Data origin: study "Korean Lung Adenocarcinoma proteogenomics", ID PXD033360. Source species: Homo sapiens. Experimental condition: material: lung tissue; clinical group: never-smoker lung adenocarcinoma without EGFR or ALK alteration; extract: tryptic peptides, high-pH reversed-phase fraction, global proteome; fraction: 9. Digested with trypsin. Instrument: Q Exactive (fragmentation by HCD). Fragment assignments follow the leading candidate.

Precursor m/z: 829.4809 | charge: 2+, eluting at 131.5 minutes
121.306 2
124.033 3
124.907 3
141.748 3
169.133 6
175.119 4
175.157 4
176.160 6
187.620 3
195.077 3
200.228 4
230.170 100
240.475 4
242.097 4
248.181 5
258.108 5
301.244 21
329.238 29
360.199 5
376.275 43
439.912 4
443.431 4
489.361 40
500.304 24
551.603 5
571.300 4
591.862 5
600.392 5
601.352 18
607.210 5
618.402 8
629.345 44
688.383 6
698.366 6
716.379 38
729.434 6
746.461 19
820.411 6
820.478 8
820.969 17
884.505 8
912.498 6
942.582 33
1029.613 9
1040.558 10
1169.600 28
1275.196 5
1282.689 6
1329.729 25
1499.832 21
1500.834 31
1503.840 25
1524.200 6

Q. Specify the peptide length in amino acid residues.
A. 11 residues.

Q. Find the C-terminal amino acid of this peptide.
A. K, lysine.

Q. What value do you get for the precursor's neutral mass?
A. Multiplying (m/z − 1.00728) by 2 gives a neutral mass of 1656.947 Da.

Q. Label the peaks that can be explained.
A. 376.275 (y1 +K[TMT6plex]); 489.361 (y2 +L); 618.402 (y3 +E); 746.461 (y4 +Q); 942.582 (y6 +PV); 1029.613 (y7 +S); 1329.729 (y10 +GNE); 329.238 (b1 +[TMT6plex]-V); 500.304 (b3 +GN); 629.345 (b4 +E); 716.379 (b5 +S); 912.498 (b7 +PV); 1040.558 (b8 +Q); 1169.600 (b9 +E); 1282.689 (b10 +L); 600.392 (y3-H2O); 729.434 (y4-NH3); 698.366 (b5-H2O); 301.244 (a1); 601.352 (a4); 688.383 (a5); 884.505 (a7); 820.478 (precursor-H2O++); 820.969 (precursor-NH3++); 258.108 (QE internal); 230.170 (tag ion)

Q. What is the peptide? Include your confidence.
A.
1) [TMT6plex]-VGNESPVQELK[TMT6plex], 0.99

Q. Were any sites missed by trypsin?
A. Zero.

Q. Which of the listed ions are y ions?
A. y1, y2, y3, y4, y6, y7 and y10.

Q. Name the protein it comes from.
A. WD repeat-containing protein 44 (WDR44, Q5JSH3), residues 46 to 56.